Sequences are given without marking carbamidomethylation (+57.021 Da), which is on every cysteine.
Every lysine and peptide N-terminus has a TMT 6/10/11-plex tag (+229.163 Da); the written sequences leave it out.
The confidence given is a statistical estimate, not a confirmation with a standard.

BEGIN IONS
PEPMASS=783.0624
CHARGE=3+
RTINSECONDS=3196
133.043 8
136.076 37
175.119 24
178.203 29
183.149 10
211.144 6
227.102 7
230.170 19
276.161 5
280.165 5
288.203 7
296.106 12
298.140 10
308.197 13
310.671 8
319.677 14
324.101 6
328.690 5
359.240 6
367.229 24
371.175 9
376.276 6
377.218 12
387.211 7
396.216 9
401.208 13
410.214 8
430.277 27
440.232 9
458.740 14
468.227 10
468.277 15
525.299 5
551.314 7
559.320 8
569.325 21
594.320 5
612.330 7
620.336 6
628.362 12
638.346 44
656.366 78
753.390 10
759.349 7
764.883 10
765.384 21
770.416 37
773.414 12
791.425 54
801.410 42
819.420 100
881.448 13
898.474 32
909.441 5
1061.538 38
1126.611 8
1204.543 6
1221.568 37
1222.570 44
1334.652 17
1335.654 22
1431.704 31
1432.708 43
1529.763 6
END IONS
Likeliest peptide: HTTSYPPLCYQNPEAALR 99%
Calculated monoisotopic mass: 2346.1630 Da; Explained intensity: 80%; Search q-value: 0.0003; Protein: Liver carboxylesterase 1 (Ces1, Q8VCC2); Location: 79-96; Species: Mus musculus; Measured neutral mass: 2346.165 Da
Peak assignments: 133.043 [imm(C(cam))]; 136.076 [imm(Y)]; 175.119 [y1]; 183.149 [internal PL-CO]; 211.144 [internal PL]; 227.102 [internal PE]; 230.170 [intact tag]; 276.161 [b3-H2O++]; 280.165 [y5++]; 288.203 [y2]; 296.106 [internal CY-CO]; 298.140 [internal PEA]; 308.197 [internal PPL]; 319.677 [b4-H2O++]; 324.101 [internal CY]; 328.690 [y6++]; 359.240 [y3]; 367.229 [b1]; 371.175 [internal PLC]; 401.208 [b5-H2O++]; 410.214 [b5++]; 430.277 [y4]; 458.740 [b6++]; 468.227 [internal PPLC]; 468.277 [b2]; 551.314 [b3-H2O]; 559.320 [y5]; 569.325 [b3]; 638.346 [b4-H2O]; 753.390 [y7-NH3]; 759.349 [internal PPLCYQ]; 764.883 [y13++]; 770.416 [y7]; 791.425 [a5]; 801.410 [b5-H2O]; 819.420 [b5]; 881.448 [y8-NH3]; 898.474 [y8]; 1061.538 [y9]; 1126.611 [b8]; 1204.543 [y10-NH3]; 1221.568 [y10]; 1222.570 [y10 13C]; 1334.652 [y11]; 1335.654 [y11 13C]; 1431.704 [y12]; 1432.708 [y12 13C]

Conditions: Derived from Mus musculus. Experimental condition: run type: fraction series; material: liver; genotype: Hlcs floxed; time: 24 h fasted; tmt mix: eGFP-injected control and iCre-injected Hlcs liver knockout; fraction: 14. Proteins were subjected to digestion with trypsin. Instrument and fragmentation method: Orbitrap Fusion Lumos, HCD.